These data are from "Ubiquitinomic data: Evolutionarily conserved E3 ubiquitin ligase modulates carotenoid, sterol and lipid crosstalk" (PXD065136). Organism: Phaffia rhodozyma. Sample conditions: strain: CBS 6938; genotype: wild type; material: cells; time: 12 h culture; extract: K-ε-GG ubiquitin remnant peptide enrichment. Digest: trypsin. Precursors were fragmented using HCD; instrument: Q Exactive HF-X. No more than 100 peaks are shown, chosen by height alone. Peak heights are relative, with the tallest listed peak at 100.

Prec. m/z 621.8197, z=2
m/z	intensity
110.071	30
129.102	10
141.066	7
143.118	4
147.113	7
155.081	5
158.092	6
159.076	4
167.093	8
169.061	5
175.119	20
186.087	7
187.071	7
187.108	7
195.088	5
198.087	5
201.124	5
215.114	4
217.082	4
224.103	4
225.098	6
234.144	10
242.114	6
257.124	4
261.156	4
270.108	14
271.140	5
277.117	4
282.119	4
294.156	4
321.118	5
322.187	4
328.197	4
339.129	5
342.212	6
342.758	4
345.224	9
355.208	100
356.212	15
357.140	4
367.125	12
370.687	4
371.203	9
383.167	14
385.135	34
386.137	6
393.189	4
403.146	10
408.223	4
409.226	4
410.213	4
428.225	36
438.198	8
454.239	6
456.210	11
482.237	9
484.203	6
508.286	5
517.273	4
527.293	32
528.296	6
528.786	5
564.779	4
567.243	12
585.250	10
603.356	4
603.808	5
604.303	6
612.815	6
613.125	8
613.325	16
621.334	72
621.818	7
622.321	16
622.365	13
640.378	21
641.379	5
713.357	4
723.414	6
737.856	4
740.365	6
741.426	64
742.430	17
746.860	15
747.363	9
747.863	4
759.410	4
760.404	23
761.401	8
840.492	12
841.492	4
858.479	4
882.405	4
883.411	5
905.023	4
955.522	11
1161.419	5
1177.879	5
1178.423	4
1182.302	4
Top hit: EGTDVTIVGHSK (high, 99%)
Mods: none
Theoretical neutral mass: 1241.6252 Da
Error: -0.3 ppm
Bonds covered: 10 of 11
What each peak is:
- 110.07: H immonium
- 129.10: y1-H2O
- 147.11: y1
- 159.08: a2
- 169.06: b2-H2O
- 187.07: b2
- 234.14: y2
- 270.11: b3-H2O
- 282.12: internal-GHS
- 294.16: internal-VGH
- 371.20: y3
- 385.14: b4-H2O
- 386.14: b4-H2O isotope
- 403.15: b4
- 410.21: y4-H2O
- 428.23: y4
- 484.20: b5-H2O
- 527.29: y5
- 528.30: y5 isotope
- 528.79: y10++
- 585.25: b6-H2O
- 612.82: prec-H2O++
- 621.82: prec++
- 640.38: y6
- 641.38: y6 isotope
- 723.41: y7-H2O
- 741.43: y7
- 742.43: y7 isotope
- 840.49: y8
- 841.49: y8 isotope
- 955.52: y9